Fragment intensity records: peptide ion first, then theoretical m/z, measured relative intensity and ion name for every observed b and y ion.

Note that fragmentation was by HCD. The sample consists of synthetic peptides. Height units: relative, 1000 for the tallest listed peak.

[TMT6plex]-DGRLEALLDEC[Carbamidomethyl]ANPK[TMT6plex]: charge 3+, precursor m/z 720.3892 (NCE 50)
-----
	237.1679/60 [y2^2]
	279.6635/370 [b3^2]
	336.2055/70 [b4^2]
	345.1971/470 [b1]
	376.2757/860 [y1]
	400.7268/630 [b5^2]
	402.2186/160 [b2]
	436.2454/230 [b6^2]
	473.3285/1000 [y2]
	492.7874/170 [b7^2]
	549.3295/90 [b8^2]
	558.3197/120 [b3]
	587.3714/50 [y3]
	606.8429/370 [b9^2]
	658.4086/40 [y4]
	671.3642/50 [b10^2]
	800.4464/170 [b5]
	871.4835/80 [b6]
	984.5676/60 [b7]
	1097.6516/20 [b8]
	1212.6786/70 [b9]
-----

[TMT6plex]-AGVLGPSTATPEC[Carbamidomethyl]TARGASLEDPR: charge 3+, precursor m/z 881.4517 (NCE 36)
-----
	175.1190/100 [y1]
	272.1717/1000 [y2]
	301.2073/30 [b1]
	358.2288/40 [b2]
	457.2972/110 [b3]
	570.3813/90 [b4]
	627.4027/60 [b5]
	899.9696/10 [b16^2]
	912.5352/10 [b8]
	983.5723/20 [b9]
	1084.6200/40 [b10]
	1128.5782/30 [b21^2]
	1186.0917/570 [b22^2]
-----

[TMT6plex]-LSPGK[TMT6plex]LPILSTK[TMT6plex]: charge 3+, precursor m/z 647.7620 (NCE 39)
-----
	343.2543/540 [b1]
	376.2757/340 [y1]
	430.2863/510 [b2]
	444.2918/40 [y6^2]
	471.3128/650 [b5^2]
	477.3234/240 [y2]
	527.8549/1000 [b6^2]
	564.3555/600 [y3]
	576.3813/110 [b7^2]
	632.9233/510 [b8^2]
	677.4395/630 [y4]
	679.4628/60 [y8^2]
	689.4653/250 [b9^2]
	707.9735/30 [y9^2]
	732.9813/90 [b10^2]
	756.4999/570 [y10^2]
	783.5052/60 [b11^2]
	790.5236/110 [y5]
	800.0159/400 [y11^2]
	887.5764/750 [y6]
	941.6184/80 [b5]
	1000.6604/90 [y7]
	1054.7025/80 [b6]
-----

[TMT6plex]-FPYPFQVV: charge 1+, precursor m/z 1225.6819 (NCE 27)
-----
	345.2133/30 [y3]
	377.2386/540 [b1]
	474.2914/90 [b2]
	589.3344/480 [y5]
	637.3547/1000 [b3]
	734.4075/30 [b4]
	752.3978/70 [y6]
	849.4505/970 [y7]
	881.4759/230 [b5]
	1009.5345/390 [b6]
	1108.6029/380 [b7]
-----

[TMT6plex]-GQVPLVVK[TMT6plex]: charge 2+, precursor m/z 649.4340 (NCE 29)
-----
	287.1917/60 [b1]
	376.2757/300 [y1]
	415.2502/270 [b2]
	475.3441/170 [y2]
	514.3187/840 [b3]
	574.4125/90 [y3]
	687.4966/20 [y4]
	724.4555/80 [b5]
	784.5494/1000 [y5]
	823.5239/120 [b6]
	883.6178/110 [y6]
	922.5923/160 [b7]
	1011.6764/30 [y7]
-----

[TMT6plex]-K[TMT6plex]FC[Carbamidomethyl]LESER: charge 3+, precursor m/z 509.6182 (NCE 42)
-----
	175.1190/1000 [y1]
	294.2177/160 [b1^2]
	304.1616/70 [y2]
	367.7519/170 [b2^2]
	391.1936/360 [y3]
	447.7672/530 [b3^2]
	504.3093/170 [b4^2]
	520.2361/100 [y4]
	568.8306/280 [b5^2]
	587.4281/30 [b1]
	612.3466/80 [b6^2]
	633.3203/110 [y5]
	676.8679/60 [b7^2]
	793.3509/90 [y6]
	894.5272/10 [b3]
	940.4193/120 [y7]
-----

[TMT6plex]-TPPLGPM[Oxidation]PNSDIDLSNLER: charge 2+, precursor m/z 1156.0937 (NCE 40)
-----
	175.1190/360 [y1]
	304.1616/50 [y2]
	331.2179/630 [b1]
	417.2456/70 [y3]
	428.2707/30 [b2]
	531.2885/80 [y4]
	618.3206/140 [y5]
	638.4075/110 [b4]
	686.8388/50 [y12^2]
	695.4290/110 [b5]
	731.4046/1000 [y6]
	792.4817/10 [b6]
	846.4316/150 [y7]
	939.5171/30 [b7]
	959.5156/740 [y8]
	1074.5426/100 [y9]
	1161.5746/110 [y10]
	1275.6176/50 [y11]
	1372.6703/370 [y12]
-----

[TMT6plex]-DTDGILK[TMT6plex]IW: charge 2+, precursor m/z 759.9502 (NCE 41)
-----
	205.0972/20 [y1]
	318.1812/20 [y2]
	345.1971/460 [b1]
	446.2448/130 [b2]
	561.2718/1000 [b3]
	601.3633/700 [b7^2]
	618.2932/670 [b4]
	657.9053/130 [b8^2]
	675.4391/250 [y3]
	731.3773/720 [b5]
	788.5232/180 [y4]
	844.4614/450 [b6]
	901.6072/30 [y5]
	958.6287/200 [y6]
	1073.6556/30 [y7]
	1174.7034/70 [y8]
-----

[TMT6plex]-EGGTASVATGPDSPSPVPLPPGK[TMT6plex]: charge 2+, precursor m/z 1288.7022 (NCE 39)
-----
	359.2128/40 [b1]
	376.2757/40 [y1]
	433.2972/70 [y2]
	473.2557/10 [b3]
	530.3500/180 [y3]
	574.3034/40 [b4]
	627.4027/1000 [y4]
	645.3405/70 [b5]
	732.3726/150 [b6]
	740.4868/20 [y5]
	831.4410/140 [b7]
	837.5396/180 [y6]
	902.4781/150 [b8]
	1003.5258/100 [b9]
	1033.6608/30 [y8]
	1060.5472/60 [b10]
	1217.7455/10 [y10]
	1272.6270/100 [b12]
	1359.6589/50 [b13]
	1543.7438/20 [b15]
-----